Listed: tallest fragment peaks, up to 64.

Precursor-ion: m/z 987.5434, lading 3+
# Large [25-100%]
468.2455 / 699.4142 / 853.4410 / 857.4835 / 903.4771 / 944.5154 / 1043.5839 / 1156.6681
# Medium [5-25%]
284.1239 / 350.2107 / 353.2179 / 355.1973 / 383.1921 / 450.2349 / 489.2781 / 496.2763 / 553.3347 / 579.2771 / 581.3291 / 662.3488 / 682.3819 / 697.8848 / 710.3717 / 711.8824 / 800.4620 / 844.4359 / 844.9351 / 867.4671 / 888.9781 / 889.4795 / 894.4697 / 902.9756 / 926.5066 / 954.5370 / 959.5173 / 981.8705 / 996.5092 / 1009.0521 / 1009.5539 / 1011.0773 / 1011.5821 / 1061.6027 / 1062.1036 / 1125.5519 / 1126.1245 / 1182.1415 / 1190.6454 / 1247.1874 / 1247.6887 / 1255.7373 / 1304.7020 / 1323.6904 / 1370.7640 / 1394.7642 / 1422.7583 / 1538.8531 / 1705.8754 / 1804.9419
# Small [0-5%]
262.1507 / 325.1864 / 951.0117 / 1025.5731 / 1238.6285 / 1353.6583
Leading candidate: [Gln->pyro-Glu]-QIKDLEETLNRVPADVIVSGTPINISR
Probability correct: 99%
Precursor error: +3.6 ppm | Protein match: CobW/HypB/UreG nucleotide-binding domain-containing protein (COPRO5265_1089, B5Y9F3) | Position in protein: 379-405 | Taxon: Coprothermobacter proteolyticus | Neutral mass: 2959.608 Da | Order taken from the database: Q1-K3, N10-R11, P13-A14, P22-I23, N24-I25, S26-R27
Matched peaks: [(262.1507, "y2"), (489.2781, "y4"), (699.4142, "y6"), (350.2107, "y6(2+)"), (800.4620, "y7"), (857.4835, "y8"), (944.5154, "y9"), (1043.5839, "y10"), (1156.6681, "y11"), (1255.7373, "y12"), (1370.7640, "y13"), (1538.8531, "y15"), (954.5370, "y18(2+)"), (1011.0773, "y19(2+)"), (1061.6027, "y20(2+)"), (1126.1245, "y21(2+)"), (1190.6454, "y22(2+)"), (1247.1874, "y23(2+)"), (1304.7020, "y24(2+)"), (353.2179, "b3"), (468.2455, "b4"), (581.3291, "b5"), (710.3717, "b6"), (1323.6904, "b11"), (662.3488, "b11(2+)"), (1422.7583, "b12"), (711.8824, "b12(2+)"), (1705.8754, "b15"), (853.4410, "b15(2+)"), (1804.9419, "b16"), (902.9756, "b16(2+)"), (959.5173, "b17(2+)"), (1009.0521, "b18(2+)"), (682.3819, "y6-17"), (926.5066, "y9-18"), (1025.5731, "y10-18"), (1182.1415, "y22-17(2+)"), (450.2349, "b4-18"), (844.4359, "b15-18(2+)"), (844.9351, "b15-17(2+)"), (894.4697, "b16-17(2+)"), (951.0117, "b17-17(2+)"), (553.3347, "a5"), (1394.7642, "a12"), (981.8705, "parent-17(3+)"), (284.1239, "internal PAD"), (325.1864, "internal PIN"), (383.1921, "internal VPAD"), (496.2763, "internal PADVI"), (903.4771, "b16(2+) isotope"), (1009.5539, "b18(2+) isotope"), (1011.5821, "y19(2+) isotope"), (1062.1036, "y20(2+) isotope"), (1247.6887, "y23(2+) isotope")]

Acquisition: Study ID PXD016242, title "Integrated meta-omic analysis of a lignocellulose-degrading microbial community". Experimental condition: organism: SEM1b microbial consortium (Ruminiclostridium thermocellum, Coprothermobacter proteolyticus, Methanothermobacter thermautotrophicus and others); material: cells from culture; medium: spruce cellulose medium; time: 23 h. Proteins were digested with trypsin. Precursors were fragmented using HCD; instrument: Q Exactive.